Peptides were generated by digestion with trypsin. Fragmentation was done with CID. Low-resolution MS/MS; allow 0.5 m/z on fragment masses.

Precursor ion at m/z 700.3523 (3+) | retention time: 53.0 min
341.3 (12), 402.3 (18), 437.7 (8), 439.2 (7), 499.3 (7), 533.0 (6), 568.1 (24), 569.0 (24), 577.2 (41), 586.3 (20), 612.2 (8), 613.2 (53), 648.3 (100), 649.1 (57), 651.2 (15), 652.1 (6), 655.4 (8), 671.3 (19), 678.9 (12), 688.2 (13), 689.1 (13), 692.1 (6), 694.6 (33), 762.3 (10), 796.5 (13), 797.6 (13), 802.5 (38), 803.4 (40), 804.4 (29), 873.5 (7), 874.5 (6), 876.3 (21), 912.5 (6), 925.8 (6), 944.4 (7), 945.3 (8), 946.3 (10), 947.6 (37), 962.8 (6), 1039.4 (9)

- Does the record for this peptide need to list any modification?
  Yes, as follows: a TMT 6/10/11-plex tag on the N-terminus.

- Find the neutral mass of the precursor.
  2098.035 Da, which is the difference m/z − 1.00728 multiplied by 3.

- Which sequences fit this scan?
  (+229.16)-NQNLPENIANGEHYTR (near certain, 98%)

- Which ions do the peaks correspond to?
  439.2 = y3 | 577.2 = b8++ | 586.3 = b3 | 612.2 = b9++ | 671.3 = a4 | 688.2 = y5-NH3 | 689.1 = b11-H2O++ | 694.6 = prec-H2O+++ | 762.3 = y6 | 796.5 = b5 | 876.3 = y7 | 912.5 = b14++ | 947.6 = y8 | 962.8 = b15++ | 1039.4 = b7